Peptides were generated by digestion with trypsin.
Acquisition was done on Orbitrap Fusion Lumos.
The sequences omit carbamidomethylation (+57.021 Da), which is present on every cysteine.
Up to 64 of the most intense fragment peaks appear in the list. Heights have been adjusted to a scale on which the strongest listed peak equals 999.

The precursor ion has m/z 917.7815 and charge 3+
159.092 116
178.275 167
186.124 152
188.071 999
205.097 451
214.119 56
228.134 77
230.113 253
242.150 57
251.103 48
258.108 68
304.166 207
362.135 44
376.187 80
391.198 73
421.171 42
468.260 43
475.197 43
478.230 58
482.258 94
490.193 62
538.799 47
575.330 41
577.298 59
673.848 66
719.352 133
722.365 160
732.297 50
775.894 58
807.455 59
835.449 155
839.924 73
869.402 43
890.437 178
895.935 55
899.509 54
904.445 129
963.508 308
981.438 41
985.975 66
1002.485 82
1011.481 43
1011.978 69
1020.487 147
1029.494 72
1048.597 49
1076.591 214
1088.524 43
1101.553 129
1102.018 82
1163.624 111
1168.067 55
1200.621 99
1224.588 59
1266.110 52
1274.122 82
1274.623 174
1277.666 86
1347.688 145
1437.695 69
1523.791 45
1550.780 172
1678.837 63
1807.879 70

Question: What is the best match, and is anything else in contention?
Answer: {"LRGFTM(ox)LQLSNCIQEYSYLNVW": "99%"}

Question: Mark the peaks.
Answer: imm. W (159.09) | internal NV-CO (186.12) | y_1+ (205.10) | internal NV (214.12) | internal LN (228.13) | internal QE-CO (230.11) | internal LQ (242.15) | internal YS (251.10) | internal QE (258.11) | y_2+ (304.17) | internal YLN (391.20) | internal QEY (421.17) | internal LSNC (475.20) | internal SYLN (478.23) | b_8++ (482.26) | b_9++ (538.80) | b_5+ (575.33) | b_12++ (719.35) | b_6+ (722.37) | b_13++ (775.89) | a_7+ (807.46) | b_7+ (835.45) | b_14++ (839.92) | b_15-NH3++ (895.94) | b_8-CH4SO+ (899.51) | b_15++ (904.45) | b_8+ (963.51) | b_16++ (985.98) | b_17-H2O++ (1020.49) | b_17++ (1029.49) | a_9+ (1048.60) | b_9+ (1076.59) | b_18-H2O++ (1102.02) | b_10+ (1163.62) | b_20++ (1224.59) | b_21++ (1274.12) | b_21++ M+1 (1274.62) | b_11+ (1277.67) | b_12+ (1437.70) | b_13+ (1550.78) | b_14+ (1678.84) | b_15+ (1807.88)

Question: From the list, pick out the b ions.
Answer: b5, b6, b7, b8, b9, b10, b11, b12, b13, b14, b15, b16, b17, b20 and b21.

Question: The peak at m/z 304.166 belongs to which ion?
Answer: That peak, m/z 304.166, is y_2+: the last 2 residues (VW), charge 1+.